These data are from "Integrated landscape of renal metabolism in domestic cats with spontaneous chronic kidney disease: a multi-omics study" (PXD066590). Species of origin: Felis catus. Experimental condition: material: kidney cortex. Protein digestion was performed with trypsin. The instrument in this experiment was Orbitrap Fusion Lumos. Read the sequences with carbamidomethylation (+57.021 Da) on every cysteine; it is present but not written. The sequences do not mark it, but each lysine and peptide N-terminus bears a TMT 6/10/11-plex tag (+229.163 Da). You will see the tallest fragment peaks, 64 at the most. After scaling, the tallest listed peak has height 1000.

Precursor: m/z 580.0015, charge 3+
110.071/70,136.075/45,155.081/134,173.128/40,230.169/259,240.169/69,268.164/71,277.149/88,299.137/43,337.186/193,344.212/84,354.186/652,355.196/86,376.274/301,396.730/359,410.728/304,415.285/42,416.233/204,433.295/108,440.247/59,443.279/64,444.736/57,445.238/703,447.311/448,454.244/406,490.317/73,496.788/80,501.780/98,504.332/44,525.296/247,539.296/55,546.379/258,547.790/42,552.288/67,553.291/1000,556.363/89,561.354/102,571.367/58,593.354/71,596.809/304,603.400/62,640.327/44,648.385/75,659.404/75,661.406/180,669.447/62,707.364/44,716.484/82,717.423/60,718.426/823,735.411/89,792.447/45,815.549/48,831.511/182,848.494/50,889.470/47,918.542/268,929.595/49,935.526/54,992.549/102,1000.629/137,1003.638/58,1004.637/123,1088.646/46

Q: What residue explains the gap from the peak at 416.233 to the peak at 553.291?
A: A residue mass of 137.059, that of histidine (H), matches the observed gap of 137.058.

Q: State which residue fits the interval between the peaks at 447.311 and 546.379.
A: Subtraction gives 99.068, which matches the residue mass of valine (V) (99.068).

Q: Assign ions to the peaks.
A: 376.27: y1; 447.31: y2; 546.38: y3; 661.41: y4; 718.43: y5; 831.51: y6; 918.54: y7; 1088.65: y9; 593.35: y10^2+; 416.23: b2; 553.29: b3; 277.15: b3^2+; 707.36: b5; 354.19: b5^2+; 410.73: b6^2+; 454.24: b7^2+; 539.30: b9^2+; 596.81: b10^2+; 889.47: b7-H2O; 445.24: b7-H2O^2+; 501.78: b8-H2O^2+; 525.30: a3; 155.08: internal PG; 268.16: internal PGL; 355.20: internal PGLS; 110.07: H immonium; 230.17: tag ion

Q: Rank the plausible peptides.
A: GEHPGLSIGDVAK (very strong)